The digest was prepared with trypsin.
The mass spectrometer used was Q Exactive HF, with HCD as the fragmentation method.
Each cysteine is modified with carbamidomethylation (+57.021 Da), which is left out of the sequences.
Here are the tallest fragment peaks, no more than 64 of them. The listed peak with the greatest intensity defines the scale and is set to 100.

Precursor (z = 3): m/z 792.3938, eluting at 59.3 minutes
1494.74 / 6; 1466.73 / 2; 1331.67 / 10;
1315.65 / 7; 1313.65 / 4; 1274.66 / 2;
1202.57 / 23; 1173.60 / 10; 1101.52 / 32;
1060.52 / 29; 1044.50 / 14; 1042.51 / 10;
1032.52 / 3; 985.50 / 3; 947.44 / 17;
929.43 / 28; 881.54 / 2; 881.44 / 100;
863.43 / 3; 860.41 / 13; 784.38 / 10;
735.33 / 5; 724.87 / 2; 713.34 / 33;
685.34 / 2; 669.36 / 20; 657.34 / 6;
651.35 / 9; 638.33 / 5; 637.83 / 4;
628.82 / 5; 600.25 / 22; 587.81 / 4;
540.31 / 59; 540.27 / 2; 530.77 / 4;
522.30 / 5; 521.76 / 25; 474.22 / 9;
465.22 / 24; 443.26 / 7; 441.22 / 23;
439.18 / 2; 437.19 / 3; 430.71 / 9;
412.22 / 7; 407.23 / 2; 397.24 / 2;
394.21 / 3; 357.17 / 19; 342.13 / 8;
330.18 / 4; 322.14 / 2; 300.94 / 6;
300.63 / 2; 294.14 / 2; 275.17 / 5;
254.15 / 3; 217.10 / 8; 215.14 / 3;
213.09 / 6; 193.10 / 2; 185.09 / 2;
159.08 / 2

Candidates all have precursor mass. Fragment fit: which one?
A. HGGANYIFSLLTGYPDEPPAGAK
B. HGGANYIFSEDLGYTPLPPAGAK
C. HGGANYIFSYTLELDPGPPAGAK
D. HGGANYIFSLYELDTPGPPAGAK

A

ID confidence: almost certain
Identified fragments: 159.08 = int(TG); 185.09 = int(PD-CO); 213.09 = int(PD); 215.14 = int(LT); 275.17 = y_3; 300.63 = b_6²⁺; 322.14 = int(TGY); 342.13 = int(PDE); 357.17 = b_7²⁺; 394.21 = int(PPAGA); 430.71 = b_8²⁺; 437.19 = b_5; 439.18 = int(PDEP); 441.22 = y_9²⁺; 443.26 = y_5; 465.22 = b_9-H2O²⁺; 474.22 = b_9²⁺; 521.76 = b_10-H2O²⁺; 530.77 = b_10²⁺; 540.31 = y_6; 600.25 = b_6; 628.82 = b_12-H2O²⁺; 637.83 = b_12²⁺; 638.33 = b_12²⁺+i; 651.35 = y_7-H2O; 657.34 = b_13-H2O²⁺; 669.36 = y_7; 685.34 = a_7; 713.34 = b_7; 784.38 = y_8; 860.41 = b_8; 863.43 = y_9-H2O; 881.44 = y_9; 929.43 = b_9-H2O; 947.44 = b_9; 1032.52 = a_10; 1042.51 = b_10-H2O; 1044.50 = y_10; 1060.52 = b_10; 1101.52 = y_11; 1173.60 = b_11; 1202.57 = y_12; 1274.66 = b_12; 1313.65 = b_13-H2O; 1315.65 = y_13; 1331.67 = b_13; 1494.74 = b_14